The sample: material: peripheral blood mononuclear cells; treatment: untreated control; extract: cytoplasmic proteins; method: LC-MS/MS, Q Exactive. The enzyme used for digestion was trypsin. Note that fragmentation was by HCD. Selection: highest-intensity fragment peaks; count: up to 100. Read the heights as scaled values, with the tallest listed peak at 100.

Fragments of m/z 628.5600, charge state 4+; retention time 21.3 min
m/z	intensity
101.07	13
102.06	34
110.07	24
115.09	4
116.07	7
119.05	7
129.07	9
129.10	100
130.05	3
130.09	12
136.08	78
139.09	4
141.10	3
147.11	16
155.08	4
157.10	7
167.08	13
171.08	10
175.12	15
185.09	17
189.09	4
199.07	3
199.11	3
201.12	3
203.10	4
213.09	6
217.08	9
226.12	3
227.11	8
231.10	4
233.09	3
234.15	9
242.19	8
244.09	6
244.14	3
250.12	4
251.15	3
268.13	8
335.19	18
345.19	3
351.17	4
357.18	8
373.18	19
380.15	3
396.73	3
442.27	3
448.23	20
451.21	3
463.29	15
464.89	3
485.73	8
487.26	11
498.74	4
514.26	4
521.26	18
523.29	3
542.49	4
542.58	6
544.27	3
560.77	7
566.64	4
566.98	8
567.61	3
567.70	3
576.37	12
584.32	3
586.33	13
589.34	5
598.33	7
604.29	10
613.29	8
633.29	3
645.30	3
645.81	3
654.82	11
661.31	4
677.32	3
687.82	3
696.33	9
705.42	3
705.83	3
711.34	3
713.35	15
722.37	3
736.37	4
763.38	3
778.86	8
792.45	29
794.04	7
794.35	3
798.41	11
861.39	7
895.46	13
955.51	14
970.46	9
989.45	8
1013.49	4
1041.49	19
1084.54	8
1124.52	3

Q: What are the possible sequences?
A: SREPKDQEAPSTTEYSEIKTSK
Chance of being right: 0.99
Runners-up: none in contention

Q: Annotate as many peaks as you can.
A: y1 +K = 147.11; y2 +S = 234.15; y3 +T = 335.19; y4 +K = 463.29; y5 +I = 576.37; y6 +E = 705.42; y7 +S = 792.45; y7++ = 396.73; y8 +Y = 955.51; y9 +E = 1084.54; b2 +SR = 244.14; b3 +E = 373.18; b5 +PK = 598.33; b6 +D = 713.35; b6++ = 357.18; b8 +QE = 970.46; b8++ = 485.73; b9 +A = 1041.49; b9++ = 521.26; b11++ +PS = 613.29; b14++ +TTE = 778.86; y1-H2O = 129.10; y1-NH3 = 130.09; b2-NH3 = 227.11; b6-NH3 = 696.33; b10-H2O++ = 560.77; b11-H2O++ = 604.29; b12-H2O++ = 654.82; b13-NH3++ = 705.83; a3 = 345.19; a9 = 1013.49; int. PS-CO = 157.10; int. PS-H2O = 167.08; int. ST-H2O = 171.08; int. PS = 185.09; int. ST = 189.09; int. SE-H2O = 199.07; int. TT = 203.10; int. TE-H2O = 213.09; int. SE = 217.08; int. TE = 231.10; int. IK = 242.19; int. DQ = 244.09; int. EYS = 380.15; imm. Q = 101.07; imm. E = 102.06; imm. Y = 136.08

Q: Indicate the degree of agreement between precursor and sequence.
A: With a calculated m/z of 628.5607, the error comes to -1.1 ppm.

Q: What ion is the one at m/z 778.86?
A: The ion b14++ accounts for m/z 778.86: the first 14 residues (SREPKDQEAPSTTE), charge 2+.

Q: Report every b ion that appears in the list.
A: b2, b3, b5, b6, b8, b9, b11 and b14.